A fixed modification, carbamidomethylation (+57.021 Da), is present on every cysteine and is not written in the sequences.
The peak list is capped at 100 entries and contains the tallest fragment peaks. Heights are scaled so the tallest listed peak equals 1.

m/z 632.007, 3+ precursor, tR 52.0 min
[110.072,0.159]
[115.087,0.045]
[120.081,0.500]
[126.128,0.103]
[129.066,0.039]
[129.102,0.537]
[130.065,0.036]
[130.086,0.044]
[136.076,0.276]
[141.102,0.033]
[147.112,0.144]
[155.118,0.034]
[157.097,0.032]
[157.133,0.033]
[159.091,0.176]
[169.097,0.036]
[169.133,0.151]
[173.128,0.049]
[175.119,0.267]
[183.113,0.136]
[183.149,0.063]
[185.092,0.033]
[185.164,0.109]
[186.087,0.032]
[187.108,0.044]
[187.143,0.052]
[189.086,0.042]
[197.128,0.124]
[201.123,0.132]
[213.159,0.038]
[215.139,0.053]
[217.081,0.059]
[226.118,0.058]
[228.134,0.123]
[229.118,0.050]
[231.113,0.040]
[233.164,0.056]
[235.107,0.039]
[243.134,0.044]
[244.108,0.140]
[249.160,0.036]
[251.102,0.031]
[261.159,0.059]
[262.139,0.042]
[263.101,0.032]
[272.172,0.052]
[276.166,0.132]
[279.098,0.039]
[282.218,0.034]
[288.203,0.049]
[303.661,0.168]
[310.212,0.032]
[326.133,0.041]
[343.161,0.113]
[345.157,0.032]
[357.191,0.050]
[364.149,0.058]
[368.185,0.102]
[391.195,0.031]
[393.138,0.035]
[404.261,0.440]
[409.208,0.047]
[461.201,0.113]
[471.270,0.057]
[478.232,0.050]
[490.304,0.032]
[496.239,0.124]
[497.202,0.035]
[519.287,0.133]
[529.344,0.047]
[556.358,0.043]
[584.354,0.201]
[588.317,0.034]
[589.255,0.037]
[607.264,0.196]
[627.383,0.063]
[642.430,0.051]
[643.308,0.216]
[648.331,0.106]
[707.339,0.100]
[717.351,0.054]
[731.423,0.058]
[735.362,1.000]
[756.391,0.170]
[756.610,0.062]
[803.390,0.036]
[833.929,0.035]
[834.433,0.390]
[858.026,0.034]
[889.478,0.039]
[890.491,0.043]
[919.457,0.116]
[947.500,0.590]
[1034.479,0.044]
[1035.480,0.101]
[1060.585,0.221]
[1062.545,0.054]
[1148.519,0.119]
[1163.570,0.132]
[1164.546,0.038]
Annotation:
147.112,y1
404.261,y3
519.287,y4
648.331,y5
735.362,y6
368.185,y6^2+
834.433,y7
1062.545,y9
833.929,y14^2+
471.270,b4
584.354,b5
731.423,b6
947.500,b8
1060.585,b9
129.102,y1-H2O
130.086,y1-NH3
717.351,y6-H2O
409.208,y7-NH3^2+
556.358,a5
157.097,int. VG
169.097,int. VS-H2O
185.164,int. LV-CO
187.108,int. VS
189.086,int. TD-CO
201.123,int. DL-CO
213.159,int. LV
217.081,int. TD
229.118,int. DL
233.164,int. IF-CO
244.108,int. GW
261.159,int. IF
357.191,int. GWI
364.149,int. FTD
120.081,immonium F
159.091,immonium W
Interpretation: KVGWIFTDLVSEDTRK, high, 99%
Modified residues: none; Share of listed intensity explained: 54%; Backbone bonds with an ion: 12 of 15; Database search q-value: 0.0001; Neutral mass: 1892.999 Da; Order not shown by the fragments: K1-V2, G3-W4, T14-R15

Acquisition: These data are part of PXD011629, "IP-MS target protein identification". Monoclonal antibodies were used to immunoprecipitate their target proteins from cell culture extracts, maize or zebrafish tissue lysates. The specific bands, identified by comparison with a negative antibody control on SDS-PAGE and Western blot, were excised and analysed by LC-MS/MS to identify the antigen. Sample details: material: SDS-PAGE gel band of immunoprecipitate; treatment: immunoprecipitation with monoclonal antibody; extract: antibody pull-down, in-gel digest. Cleavage enzyme: trypsin. Method used for fragmentation: HCD.